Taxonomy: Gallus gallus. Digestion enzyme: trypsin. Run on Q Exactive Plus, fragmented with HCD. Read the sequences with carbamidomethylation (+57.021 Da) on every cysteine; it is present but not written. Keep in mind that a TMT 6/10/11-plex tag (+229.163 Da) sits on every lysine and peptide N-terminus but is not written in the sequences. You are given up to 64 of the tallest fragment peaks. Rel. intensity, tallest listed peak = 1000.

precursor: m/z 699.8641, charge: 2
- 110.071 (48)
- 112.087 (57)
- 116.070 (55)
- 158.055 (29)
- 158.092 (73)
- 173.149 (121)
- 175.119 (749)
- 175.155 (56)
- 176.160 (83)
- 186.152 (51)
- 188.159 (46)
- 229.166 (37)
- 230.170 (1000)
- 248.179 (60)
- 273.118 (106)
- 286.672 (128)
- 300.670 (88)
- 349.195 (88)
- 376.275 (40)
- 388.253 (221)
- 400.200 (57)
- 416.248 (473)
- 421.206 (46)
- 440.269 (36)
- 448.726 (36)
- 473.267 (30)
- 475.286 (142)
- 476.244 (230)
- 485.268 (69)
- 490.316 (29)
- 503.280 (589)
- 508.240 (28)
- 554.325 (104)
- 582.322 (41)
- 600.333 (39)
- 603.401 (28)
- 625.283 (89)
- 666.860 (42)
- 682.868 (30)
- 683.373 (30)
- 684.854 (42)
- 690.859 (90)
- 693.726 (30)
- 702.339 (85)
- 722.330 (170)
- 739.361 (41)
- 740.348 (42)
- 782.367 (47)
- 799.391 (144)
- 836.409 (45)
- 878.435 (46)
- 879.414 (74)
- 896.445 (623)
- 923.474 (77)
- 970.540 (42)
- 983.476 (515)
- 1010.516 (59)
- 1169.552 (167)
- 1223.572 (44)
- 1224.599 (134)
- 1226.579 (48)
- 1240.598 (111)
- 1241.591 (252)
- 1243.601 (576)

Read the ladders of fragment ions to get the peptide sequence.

The precursor ion (m/z 699.8641, charge 2+) has a neutral mass of 1397.714 Da.

Reading from the C-terminal end, the y series starts at water plus a proton (19.018):
y1 175.119: +156.101 = R
y 476.244: +301.125 = tentatively D + W, order unknown
y 702.339: +226.095 = tentatively E + P, order unknown
y 799.391: +97.052 = P
y 896.445: +97.054 = P
y 983.476: +87.031 = S
Difference between MH+ and the last y ion: 415.24 = W with the terminal +229.16

b ions read from the N-terminal end; the starting point is a proton (1.007):
b1 416.248: +415.241 = W with the terminal +229.16
b2 503.280: +87.032 = S
b3 600.333: +97.053 = P
b 923.474: +323.141 = tentatively H + W, order unknown
b 1010.516: +87.042 = S
b 1224.599: +214.083 = tentatively D + V, order unknown
How far from the last b ion to MH+ minus water? 156.11 = R

The steps fix WSPP[gap 226.095]S[gap 214.083]R, where a mass stands for residues that they leave open.

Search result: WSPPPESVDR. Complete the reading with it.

226.095: PE, 226.095 by calculation
214.083: VD, 214.095 by calculation
The whole peptide comes to 1397.714 Da, against 1397.714 measured.

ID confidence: 99%
Marked peaks: imm R-NH3 at 112.087 | y(1)-NH3 at 158.092 | y(1) at 175.119 | cleaved tag at 230.170 | y(2)-NH3 at 273.118 | a(1) at 388.253 | y(7)²⁺ at 400.200 | b(1) at 416.248 | PPPE internal at 421.206 | y(8)²⁺ at 448.726 | a(2) at 475.286 | y(4) at 476.244 | b(2)-H2O at 485.268 | b(2) at 503.280 | PPPES internal at 508.240 | b(3)-H2O at 582.322 | b(3) at 600.333 | PPESVD internal at 625.283 | prec-H2O²⁺ at 690.859 | y(6) at 702.339 | y(7)-NH3 at 782.367 | y(7) at 799.391 | y(8)-H2O at 878.435 | y(8)-NH3 at 879.414 | y(8) at 896.445 | b(6) at 923.474 | y(9) at 983.476 | b(7) at 1010.516 | b(9) at 1224.599